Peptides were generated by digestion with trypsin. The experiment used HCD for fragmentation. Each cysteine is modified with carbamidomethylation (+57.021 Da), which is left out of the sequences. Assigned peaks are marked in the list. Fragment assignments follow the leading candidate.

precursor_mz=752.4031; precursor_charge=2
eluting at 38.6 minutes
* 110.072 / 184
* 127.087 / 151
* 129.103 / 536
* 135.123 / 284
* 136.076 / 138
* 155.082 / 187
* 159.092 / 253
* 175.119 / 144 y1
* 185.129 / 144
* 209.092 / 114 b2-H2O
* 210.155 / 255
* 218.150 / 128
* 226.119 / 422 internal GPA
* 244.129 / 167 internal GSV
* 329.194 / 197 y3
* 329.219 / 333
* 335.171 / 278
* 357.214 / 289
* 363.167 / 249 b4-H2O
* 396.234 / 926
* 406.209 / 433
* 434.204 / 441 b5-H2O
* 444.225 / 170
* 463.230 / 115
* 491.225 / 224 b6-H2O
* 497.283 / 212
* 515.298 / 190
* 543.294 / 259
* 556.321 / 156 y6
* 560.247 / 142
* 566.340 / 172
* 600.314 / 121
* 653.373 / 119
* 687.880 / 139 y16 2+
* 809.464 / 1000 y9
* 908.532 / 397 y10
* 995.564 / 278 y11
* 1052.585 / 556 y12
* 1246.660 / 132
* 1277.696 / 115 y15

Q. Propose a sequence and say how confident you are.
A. EPGPAGSVGPVGAVGPR [near certain, 99%]